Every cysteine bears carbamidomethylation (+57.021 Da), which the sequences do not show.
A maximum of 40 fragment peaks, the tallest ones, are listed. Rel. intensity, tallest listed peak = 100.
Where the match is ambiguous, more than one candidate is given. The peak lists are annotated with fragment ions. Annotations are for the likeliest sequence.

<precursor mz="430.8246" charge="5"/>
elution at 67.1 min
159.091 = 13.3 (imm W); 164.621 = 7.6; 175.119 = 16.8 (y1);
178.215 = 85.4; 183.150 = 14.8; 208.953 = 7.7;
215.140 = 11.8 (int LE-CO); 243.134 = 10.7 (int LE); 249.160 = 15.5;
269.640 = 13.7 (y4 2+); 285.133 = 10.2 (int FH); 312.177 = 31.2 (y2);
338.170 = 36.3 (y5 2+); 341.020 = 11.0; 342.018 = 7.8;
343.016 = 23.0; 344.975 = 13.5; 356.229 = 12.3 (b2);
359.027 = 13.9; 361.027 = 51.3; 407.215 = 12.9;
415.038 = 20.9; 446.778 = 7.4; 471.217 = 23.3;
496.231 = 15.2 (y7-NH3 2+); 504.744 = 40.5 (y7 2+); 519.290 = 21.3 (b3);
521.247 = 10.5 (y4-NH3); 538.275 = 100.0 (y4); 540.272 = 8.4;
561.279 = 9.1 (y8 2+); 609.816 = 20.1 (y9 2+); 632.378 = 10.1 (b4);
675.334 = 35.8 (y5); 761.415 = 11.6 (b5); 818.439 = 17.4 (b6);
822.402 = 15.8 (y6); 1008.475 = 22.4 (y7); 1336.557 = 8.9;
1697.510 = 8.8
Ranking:
1. K(gg)LYLEGNPLWFHPEHR, probability 0.99
Molecular formula: C101H144N28O25 | Precursor error: +0.4 ppm | Share of listed intensity explained: 59% | Backbone bonds with an ion: 13 of 15 | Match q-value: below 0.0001 | Species: Homo sapiens | Stretches of unproven order: K1-L2, P13-E14

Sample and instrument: The material is from Homo sapiens. Sample details: strain: HEK293T; material: cells; genotype: mysterin ATPase mutant (K2426A/K2775A) overexpression; extract: K-ε-GG ubiquitin remnant peptide enrichment. The digest was prepared with trypsin. Tandem mass spectra were obtained on Orbitrap Fusion Lumos by means of HCD fragmentation.